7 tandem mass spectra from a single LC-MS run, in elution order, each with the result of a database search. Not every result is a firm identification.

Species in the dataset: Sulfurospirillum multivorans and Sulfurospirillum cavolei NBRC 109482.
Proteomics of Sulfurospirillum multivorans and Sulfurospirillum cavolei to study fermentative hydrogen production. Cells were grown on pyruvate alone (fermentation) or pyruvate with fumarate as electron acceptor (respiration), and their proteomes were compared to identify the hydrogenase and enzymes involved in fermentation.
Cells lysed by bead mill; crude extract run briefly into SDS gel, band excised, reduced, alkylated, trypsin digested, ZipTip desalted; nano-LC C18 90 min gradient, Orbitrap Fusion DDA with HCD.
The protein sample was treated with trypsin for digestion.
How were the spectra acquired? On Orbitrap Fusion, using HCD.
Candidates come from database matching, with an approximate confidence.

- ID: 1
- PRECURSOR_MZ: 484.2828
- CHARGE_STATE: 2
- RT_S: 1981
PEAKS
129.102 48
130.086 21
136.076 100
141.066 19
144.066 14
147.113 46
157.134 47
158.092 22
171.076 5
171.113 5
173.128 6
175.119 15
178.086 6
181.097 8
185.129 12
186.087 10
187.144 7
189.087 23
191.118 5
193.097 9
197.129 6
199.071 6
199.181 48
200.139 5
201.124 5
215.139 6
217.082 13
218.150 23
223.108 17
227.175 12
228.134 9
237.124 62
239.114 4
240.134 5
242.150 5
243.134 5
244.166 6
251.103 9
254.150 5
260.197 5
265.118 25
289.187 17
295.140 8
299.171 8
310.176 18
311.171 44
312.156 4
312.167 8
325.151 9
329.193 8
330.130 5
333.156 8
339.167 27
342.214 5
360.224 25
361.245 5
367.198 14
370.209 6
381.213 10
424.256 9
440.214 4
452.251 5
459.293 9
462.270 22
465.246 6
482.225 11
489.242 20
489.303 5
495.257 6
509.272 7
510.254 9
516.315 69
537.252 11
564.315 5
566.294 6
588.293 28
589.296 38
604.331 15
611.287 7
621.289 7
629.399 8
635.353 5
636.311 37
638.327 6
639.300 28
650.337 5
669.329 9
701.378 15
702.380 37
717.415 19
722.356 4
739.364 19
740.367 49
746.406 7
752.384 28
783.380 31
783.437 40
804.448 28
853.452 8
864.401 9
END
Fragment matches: 147.113 is y1, 218.150 is y2, 289.187 is y3, 360.224 is y4, 459.293 is y5, 516.315 is y6, 629.399 is y7, 783.437 is y9, 185.129 is b2, 242.150 is b3, 339.167 is b4, 452.251 is b5, 509.272 is b6, 129.102 is y1-H2O, 130.086 is y1-NH3, 200.139 is y2-H2O, 201.124 is y2-NH3, 342.214 is y4-H2O, 157.134 is a2, 311.171 is a4, 424.256 is a5, 228.134 is internal-GVA, 299.171 is internal-GVAA, 325.151 is internal-GN[Ammonia-loss]LG, 367.198 is internal-N[Ammonia-loss]LGV, 381.213 is internal-LGN[Ammonia-loss]L
Potential peptides:
1) ALGN[Ammonia-loss]LGVAAAK (very likely)
PTMs: ammonia loss on N4 | Explained intensity: 32% | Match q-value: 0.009 | Protein's organism: Sulfurospirillum multivorans | Order taken from the database: A1-L2

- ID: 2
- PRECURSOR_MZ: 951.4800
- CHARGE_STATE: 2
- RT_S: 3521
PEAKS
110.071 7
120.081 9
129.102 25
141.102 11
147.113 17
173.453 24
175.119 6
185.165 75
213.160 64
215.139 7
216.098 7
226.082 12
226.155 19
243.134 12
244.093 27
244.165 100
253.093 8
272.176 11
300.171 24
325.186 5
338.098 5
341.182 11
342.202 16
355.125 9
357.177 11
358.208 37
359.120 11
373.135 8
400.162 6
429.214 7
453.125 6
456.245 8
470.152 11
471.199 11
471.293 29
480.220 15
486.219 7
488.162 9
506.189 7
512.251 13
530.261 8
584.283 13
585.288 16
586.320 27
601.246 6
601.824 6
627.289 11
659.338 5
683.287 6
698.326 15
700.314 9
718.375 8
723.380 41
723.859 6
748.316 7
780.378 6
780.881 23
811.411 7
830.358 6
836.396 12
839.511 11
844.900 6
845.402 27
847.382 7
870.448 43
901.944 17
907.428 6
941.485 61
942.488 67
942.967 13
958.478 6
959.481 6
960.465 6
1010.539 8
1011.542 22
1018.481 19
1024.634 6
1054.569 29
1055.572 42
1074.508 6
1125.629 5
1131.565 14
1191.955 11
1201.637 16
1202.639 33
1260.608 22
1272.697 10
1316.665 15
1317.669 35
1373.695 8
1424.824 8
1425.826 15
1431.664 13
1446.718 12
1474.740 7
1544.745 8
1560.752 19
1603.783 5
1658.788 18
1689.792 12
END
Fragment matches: 147.113 is y1, 244.165 is y2, 358.208 is y3, 471.293 is y4, 586.320 is y5, 723.380 is y6, 870.448 is y7, 941.485 is y8, 1054.569 is y9, 1201.637 is y10, 1316.665 is y11, 780.378 is y13^2, 844.900 is y14^2, 213.160 is b2, 342.202 is b3, 456.245 is b4, 585.288 is b5, 700.314 is b6, 847.382 is b7, 960.465 is b8, 129.102 is y1-H2O, 226.155 is y2-H2O, 341.182 is y3-NH3, 683.287 is b6-NH3, 830.358 is b7-NH3, 185.165 is a2, 215.139 is internal-LE-CO, 216.098 is internal-EN-CO, 226.082 is internal-EN-H2O, 243.134 is internal-LE, 244.093 is internal-EN, 253.093 is internal-HD, 325.186 is internal-INP, 355.125 is internal-ENE-H2O, 357.177 is internal-LEN, 359.120 is internal-NED, 373.135 is internal-ENE, 400.162 is internal-FHD, 471.199 is internal-AFHD, 480.220 is internal-HDIN, 486.219 is internal-LENE, 488.162 is internal-ENED, 506.189 is internal-NEDF, 110.071 is imm(H), 120.081 is imm(F), 780.881 is y13^2 isotope, 845.402 is y14^2 isotope, 942.488 is y8 isotope, 1055.572 is y9 isotope, 1202.639 is y10 isotope, 1317.669 is y11 isotope
Potential peptides:
1) VLENEDFLAFHDINPK as its M+1 isotope (near certain)
PTMs: none | Explained intensity: 68% | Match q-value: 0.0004 | Protein's organism: Sulfurospirillum multivorans | Order taken from the database: V1-L2

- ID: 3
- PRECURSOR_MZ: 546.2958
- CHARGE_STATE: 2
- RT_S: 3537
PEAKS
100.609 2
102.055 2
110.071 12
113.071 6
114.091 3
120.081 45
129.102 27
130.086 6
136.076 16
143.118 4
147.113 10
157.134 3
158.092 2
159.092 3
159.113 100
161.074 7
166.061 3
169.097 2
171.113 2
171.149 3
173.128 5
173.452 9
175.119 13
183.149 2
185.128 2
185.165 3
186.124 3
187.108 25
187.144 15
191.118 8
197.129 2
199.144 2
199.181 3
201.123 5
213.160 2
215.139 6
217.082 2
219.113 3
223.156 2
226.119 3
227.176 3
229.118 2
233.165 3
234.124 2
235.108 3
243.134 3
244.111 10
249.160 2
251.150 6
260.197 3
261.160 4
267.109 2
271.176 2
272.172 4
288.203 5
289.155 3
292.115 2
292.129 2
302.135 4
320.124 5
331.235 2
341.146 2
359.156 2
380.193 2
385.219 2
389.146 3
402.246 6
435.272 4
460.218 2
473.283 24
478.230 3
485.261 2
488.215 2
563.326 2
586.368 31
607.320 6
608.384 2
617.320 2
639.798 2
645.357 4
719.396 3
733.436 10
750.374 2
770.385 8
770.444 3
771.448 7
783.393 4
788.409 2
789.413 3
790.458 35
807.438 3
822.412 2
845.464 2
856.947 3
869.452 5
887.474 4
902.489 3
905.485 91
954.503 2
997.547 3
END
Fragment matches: 175.119 is y1, 288.203 is y2, 402.246 is y3, 473.283 is y4, 586.368 is y5, 733.436 is y6, 790.458 is y7, 905.485 is y8, 187.108 is b2, 302.135 is b3, 359.156 is b4, 158.092 is y1-NH3, 271.176 is y2-NH3, 385.219 is y3-NH3, 887.474 is y8-H2O, 169.097 is b2-H2O, 341.146 is b4-H2O, 488.215 is b5-H2O, 159.113 is a2, 157.134 is internal-LA-CO, 185.128 is internal-LA, 233.165 is internal-FL-CO, 261.160 is internal-FL, 320.124 is internal-DGF, 120.081 is imm(F)
Potential peptides:
1) SVDGFLANLR (near certain)
PTMs: none | Explained intensity: 57% | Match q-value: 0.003 | Termini: one end was not made by the enzyme | Order taken from the database: S1-V2

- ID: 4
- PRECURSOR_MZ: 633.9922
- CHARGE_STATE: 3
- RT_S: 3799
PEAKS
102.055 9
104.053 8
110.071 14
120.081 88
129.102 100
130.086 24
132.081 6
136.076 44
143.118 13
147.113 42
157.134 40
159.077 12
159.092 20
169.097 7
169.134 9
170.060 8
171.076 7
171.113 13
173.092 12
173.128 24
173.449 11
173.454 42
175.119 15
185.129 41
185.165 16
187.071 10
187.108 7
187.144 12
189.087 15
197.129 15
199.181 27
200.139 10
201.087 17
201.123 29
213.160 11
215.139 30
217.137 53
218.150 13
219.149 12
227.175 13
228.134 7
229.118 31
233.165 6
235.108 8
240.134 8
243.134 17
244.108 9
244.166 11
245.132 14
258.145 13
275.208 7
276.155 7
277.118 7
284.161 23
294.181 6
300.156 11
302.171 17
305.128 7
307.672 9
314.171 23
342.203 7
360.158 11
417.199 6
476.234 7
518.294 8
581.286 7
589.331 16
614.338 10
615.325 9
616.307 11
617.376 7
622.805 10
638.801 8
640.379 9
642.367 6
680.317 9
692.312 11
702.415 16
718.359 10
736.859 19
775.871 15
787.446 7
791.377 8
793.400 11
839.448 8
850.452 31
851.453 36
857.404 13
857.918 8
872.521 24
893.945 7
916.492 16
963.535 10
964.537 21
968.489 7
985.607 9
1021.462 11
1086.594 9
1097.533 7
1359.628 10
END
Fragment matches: 147.113 is y1, 275.208 is y2, 839.448 is y7, 968.489 is y8, 1097.533 is y9, 622.805 is y10^2, 1359.628 is y11, 680.317 is y11^2, 736.859 is y12^2, 793.400 is y13^2, 857.918 is y14^2, 185.129 is b2, 314.171 is b3, 129.102 is y1-H2O, 130.086 is y1-NH3, 476.234 is y8-NH3^2, 157.134 is a2, 342.203 is internal-IID, 102.055 is imm(E), 104.053 is imm(M), 120.081 is imm(F)
Potential peptides:
1) LAEIIDFEEAQAFM[Oxidation]KK as its M+1 isotope (near certain)
PTMs: oxidation on M14 | Explained intensity: 30% | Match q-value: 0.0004 | Protein's organism: Sulfurospirillum multivorans | Order taken from the database: L1-A2, A10-M14

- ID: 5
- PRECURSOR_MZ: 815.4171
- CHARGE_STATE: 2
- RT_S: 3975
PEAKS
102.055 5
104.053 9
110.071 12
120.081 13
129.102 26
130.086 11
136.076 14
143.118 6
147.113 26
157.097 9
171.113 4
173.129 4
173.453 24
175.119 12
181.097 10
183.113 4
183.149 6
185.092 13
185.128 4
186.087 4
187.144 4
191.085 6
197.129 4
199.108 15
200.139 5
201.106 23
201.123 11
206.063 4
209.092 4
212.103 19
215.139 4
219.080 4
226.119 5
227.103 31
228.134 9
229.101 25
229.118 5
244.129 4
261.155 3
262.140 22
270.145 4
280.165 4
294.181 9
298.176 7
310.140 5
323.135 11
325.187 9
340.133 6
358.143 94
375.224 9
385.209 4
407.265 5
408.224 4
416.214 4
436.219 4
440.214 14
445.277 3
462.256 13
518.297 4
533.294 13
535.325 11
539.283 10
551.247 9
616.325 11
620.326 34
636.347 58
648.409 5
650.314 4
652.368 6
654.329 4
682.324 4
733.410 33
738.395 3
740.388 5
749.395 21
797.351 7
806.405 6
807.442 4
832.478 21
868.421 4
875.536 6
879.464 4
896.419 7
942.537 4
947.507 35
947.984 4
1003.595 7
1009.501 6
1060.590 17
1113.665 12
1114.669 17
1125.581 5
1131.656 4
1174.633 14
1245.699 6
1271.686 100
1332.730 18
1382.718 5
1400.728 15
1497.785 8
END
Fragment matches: 147.113 is y1, 262.140 is y2, 375.224 is y3, 462.256 is y4, 533.294 is y5, 620.326 is y6, 733.410 is y7, 832.478 is y8, 947.507 is y9, 1060.590 is y10, 1174.633 is y11, 1271.686 is y12, 636.347 is y12^2, 1400.728 is y13, 1497.785 is y14, 749.395 is y14^2, 229.101 is b2, 358.143 is b3, 682.324 is b6, 797.351 is b7, 896.419 is b8, 1009.501 is b9, 129.102 is y1-H2O, 130.086 is y1-NH3, 244.129 is y2-H2O, 1382.718 is y13-H2O, 740.388 is y14-H2O^2, 340.133 is b3-H2O, 201.106 is a2, 654.329 is a6, 868.421 is a8, 806.405 is p-NH3^2, 173.129 is internal-IS-CO, 183.113 is internal-IS-H2O, 199.108 is internal-PE-CO, 200.139 is internal-NL-CO, 201.123 is internal-IS, 209.092 is internal-PE-H2O, 212.103 is internal-PN, 227.103 is internal-PE, 228.134 is internal-NL, 229.118 is internal-LD, 325.187 is internal-PNL, 440.214 is internal-PNLD, 539.283 is internal-PNLDV, 652.368 is internal-PNLDVI, 102.055 is imm(E), 104.053 is imm(M)
Potential peptides:
1) MPEPNLDVISASLDK as its M+1 isotope (near certain)
PTMs: none | Explained intensity: 69% | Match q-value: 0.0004 | Protein's organism: Sulfurospirillum multivorans | Order taken from the database: none

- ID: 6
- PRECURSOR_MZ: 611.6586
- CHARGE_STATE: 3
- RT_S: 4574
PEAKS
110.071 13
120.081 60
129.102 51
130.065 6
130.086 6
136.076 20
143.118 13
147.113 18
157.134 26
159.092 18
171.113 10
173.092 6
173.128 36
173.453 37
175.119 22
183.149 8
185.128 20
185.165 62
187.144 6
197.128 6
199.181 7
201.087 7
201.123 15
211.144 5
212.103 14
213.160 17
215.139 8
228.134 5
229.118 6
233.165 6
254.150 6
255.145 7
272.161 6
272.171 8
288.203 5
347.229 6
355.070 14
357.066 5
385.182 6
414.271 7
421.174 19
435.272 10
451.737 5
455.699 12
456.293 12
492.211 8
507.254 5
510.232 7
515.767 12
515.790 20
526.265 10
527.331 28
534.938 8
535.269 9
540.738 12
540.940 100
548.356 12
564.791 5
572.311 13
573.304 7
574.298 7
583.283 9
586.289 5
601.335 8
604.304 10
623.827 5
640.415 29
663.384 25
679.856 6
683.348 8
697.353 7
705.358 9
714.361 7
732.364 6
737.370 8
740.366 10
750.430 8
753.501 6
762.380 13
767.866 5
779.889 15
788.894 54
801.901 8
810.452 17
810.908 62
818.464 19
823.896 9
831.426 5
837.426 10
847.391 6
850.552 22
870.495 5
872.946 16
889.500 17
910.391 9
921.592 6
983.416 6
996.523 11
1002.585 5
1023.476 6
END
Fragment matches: 175.119 is y1, 272.171 is y2, 456.293 is y4, 527.331 is y5, 640.415 is y6, 753.501 is y7, 850.552 is y8, 921.592 is y9, 573.304 is y11^2, 623.827 is y12^2, 705.358 is y13^2, 762.380 is y14^2, 810.908 is y15^2, 540.940 is y15^3, 213.160 is b2, 983.416 is b9, 255.145 is y2-NH3, 564.791 is y11-NH3^2, 801.901 is y15-H2O^2, 185.165 is a2, 136.076 is imm(Y)
Potential peptides:
1) LVPNYTDAAPILAALPR plus a calcium ion in place of two protons (+37.947 Da), site not determined (very likely)
Protein's organism: Sulfurospirillum multivorans

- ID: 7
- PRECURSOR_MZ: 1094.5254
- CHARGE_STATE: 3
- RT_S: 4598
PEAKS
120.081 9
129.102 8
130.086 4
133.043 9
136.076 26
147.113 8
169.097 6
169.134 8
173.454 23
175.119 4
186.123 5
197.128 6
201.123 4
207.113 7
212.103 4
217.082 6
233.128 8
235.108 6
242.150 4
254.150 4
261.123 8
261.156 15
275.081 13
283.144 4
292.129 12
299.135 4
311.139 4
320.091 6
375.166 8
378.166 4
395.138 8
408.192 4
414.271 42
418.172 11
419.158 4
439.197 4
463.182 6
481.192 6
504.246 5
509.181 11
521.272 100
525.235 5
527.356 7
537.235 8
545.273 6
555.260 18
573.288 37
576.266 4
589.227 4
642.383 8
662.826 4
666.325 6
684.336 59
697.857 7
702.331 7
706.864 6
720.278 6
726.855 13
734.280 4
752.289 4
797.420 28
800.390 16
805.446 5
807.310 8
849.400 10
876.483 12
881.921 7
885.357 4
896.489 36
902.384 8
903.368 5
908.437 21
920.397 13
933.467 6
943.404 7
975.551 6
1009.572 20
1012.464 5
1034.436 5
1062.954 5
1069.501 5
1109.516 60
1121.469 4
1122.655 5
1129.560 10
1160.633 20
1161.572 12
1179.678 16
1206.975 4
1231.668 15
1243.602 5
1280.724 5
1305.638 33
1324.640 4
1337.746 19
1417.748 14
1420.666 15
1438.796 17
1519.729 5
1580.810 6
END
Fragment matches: 147.113 is y1, 573.288 is y5, 702.331 is y6, 849.400 is y7, 1012.464 is y8, 1109.516 is y9, 555.260 is y9^2, 1305.638 is y11, 1420.666 is y12, 1519.729 is y13, 217.082 is b2, 481.192 is b4, 908.437 is b7, 1161.572 is b10, 1324.640 is b11, 662.826 is b11^2, 726.855 is b12^2, 800.390 is b13^2, 881.921 is b14^2, 129.102 is y1-H2O, 130.086 is y1-NH3, 463.182 is b4-H2O, 576.266 is b5-H2O, 254.150 is internal-PGV, 378.166 is internal-YVD, 408.192 is internal-PYF, 439.197 is internal-YQF, 525.235 is internal-FYVD, 537.235 is internal-PYFE, 545.273 is internal-PGVYQ, 120.081 is imm(F), 136.076 is imm(Y)
Potential peptides:
1) SEYTIK[Carbamidomethyl]EPGVYQFYVDPVPYFEPAEEK (likely)
2) SEYTIKE[Carbamidomethyl]PGVYQFYVDPVPYFEPAEEK (long shot)
Localization is not certain.